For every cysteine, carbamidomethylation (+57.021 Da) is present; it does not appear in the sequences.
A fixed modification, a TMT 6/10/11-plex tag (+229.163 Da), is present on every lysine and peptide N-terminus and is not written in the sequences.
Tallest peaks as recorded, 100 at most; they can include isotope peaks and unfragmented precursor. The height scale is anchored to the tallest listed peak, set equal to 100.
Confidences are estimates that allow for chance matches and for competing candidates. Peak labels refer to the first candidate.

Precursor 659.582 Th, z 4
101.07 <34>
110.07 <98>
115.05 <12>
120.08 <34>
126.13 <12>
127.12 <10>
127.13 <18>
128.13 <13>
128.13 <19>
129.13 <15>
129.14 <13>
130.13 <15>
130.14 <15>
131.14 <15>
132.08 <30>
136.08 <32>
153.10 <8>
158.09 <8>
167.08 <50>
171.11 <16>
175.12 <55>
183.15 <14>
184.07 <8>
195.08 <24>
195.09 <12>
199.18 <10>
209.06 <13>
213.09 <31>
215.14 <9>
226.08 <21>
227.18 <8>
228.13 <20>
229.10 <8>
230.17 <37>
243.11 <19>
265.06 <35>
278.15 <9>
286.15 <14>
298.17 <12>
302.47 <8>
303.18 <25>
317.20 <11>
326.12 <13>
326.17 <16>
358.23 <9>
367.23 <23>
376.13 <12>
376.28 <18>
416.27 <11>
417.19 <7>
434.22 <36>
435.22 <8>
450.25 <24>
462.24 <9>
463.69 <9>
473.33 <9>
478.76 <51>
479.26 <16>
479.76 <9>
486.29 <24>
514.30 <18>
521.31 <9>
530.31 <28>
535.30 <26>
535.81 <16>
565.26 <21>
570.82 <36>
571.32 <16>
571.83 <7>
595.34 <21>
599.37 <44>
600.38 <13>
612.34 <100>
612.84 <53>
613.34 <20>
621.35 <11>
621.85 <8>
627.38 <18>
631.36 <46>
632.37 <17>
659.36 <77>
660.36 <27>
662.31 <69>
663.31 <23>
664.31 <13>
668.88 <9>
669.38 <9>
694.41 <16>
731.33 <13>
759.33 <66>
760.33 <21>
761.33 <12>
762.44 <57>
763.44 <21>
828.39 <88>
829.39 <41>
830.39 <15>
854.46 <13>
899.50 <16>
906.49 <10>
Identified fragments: 612.34 [b10-H2O++], 110.07 [immonium H], 828.39 [y7-H3PO4], 662.31 [y5], 762.44 [b5], 175.12 [y1], 612.84 [b10-H2O++ M+1], 478.76 [b7++], 599.37 [b4], 829.39 [y7-H3PO4 M+1], 230.17 [intact tag], 570.82 [b9++], 434.22 [y3], 265.06 [internal PS[Phospho]], 101.07 [immonium Q], 136.08 [immonium Y], 535.30 [b8++], 303.18 [y2], 450.25 [b6++], 486.29 [b3], 663.31 [y5 M+1], 763.44 [b5 M+1], 565.26 [y4], 228.13 [internal LN], 613.34 [b10-H2O++ M+2], 128.13 [reporter], 243.11 [internal NQ], 127.13 [reporter], 535.81 [b8++ M+1], 479.26 [b7++ M+1], 571.32 [b9++ M+1], 899.50 [b6], 171.11 [internal GL], 130.14 [reporter], 131.14 [reporter], 830.39 [y7-H3PO4 M+2], 129.13 [reporter], 130.13 [reporter], 286.15 [y2-NH3], 600.38 [b4 M+1], 664.31 [y5 M+2], 129.14 [reporter], 128.13 [reporter], 731.33 [y6-H3PO4], 195.09 [internal HG], 126.13 [reporter], 621.35 [b10++], 199.18 [internal LL-CO], 127.12 [reporter], 358.23 [b1], 669.38 [b11-H2O++ M+1], 479.76 [b7++ M+2], 215.14 [internal TL], 463.69 [y7++], 668.88 [b11-H2O++], 227.18 [internal LL], 621.85 [b10++ M+1], 229.10 [internal PM], 435.22 [y3 M+1], 158.09 [y1-NH3], 571.83 [b9++ M+2], 417.19 [y3-NH3]
Likeliest peptide: QGAIYHGLATLLNQPS[Phospho]PMMQR - 99%
Molecular formula: C109[13C]4H185N31[15N]O34PS2
Calculated mass: 2634.3015 Da
Protein: Afadin (AFDN, P55196)
Measured neutral mass: 2634.299 Da

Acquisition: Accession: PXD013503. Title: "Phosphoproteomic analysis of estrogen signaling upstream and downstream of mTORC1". Organism: Homo sapiens. Sample conditions: strain: MCF-7; material: cells; mixed conditions: estrogen; estrogen plus rapamycin. The instrument was Q Exactive.